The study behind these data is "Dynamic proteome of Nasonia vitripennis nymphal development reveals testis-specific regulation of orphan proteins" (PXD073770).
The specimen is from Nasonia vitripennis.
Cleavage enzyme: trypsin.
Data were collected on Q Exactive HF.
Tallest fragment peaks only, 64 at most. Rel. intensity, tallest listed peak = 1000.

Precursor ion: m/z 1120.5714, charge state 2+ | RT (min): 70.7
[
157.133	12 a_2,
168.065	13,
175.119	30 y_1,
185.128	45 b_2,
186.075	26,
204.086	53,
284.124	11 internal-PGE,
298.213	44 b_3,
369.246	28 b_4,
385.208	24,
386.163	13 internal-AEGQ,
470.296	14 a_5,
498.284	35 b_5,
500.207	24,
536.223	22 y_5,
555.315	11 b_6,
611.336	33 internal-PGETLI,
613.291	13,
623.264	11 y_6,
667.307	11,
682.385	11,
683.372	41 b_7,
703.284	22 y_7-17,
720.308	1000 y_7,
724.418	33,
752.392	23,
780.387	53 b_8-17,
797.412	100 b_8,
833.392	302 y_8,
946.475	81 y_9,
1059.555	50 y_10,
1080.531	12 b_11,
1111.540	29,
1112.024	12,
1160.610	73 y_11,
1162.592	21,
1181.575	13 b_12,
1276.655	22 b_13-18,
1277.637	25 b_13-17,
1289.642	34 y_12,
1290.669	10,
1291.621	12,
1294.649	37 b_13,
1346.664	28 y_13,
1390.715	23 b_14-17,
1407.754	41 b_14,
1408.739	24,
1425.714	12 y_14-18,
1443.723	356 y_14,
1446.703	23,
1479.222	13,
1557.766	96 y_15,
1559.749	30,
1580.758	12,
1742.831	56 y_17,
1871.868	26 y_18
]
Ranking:
- ALIAEGQNPGETLIIPSGGSC[Carbamidomethyl]R, probability 0.99
Modifications: carbamidomethylation on C21 | Elemental formula: C94H158N28O33S | Precursor mass error: +0.7 ppm | Share of listed intensity explained: 87% | Cleavages seen: 17 of 21 | Neutral mass: 2239.128 Da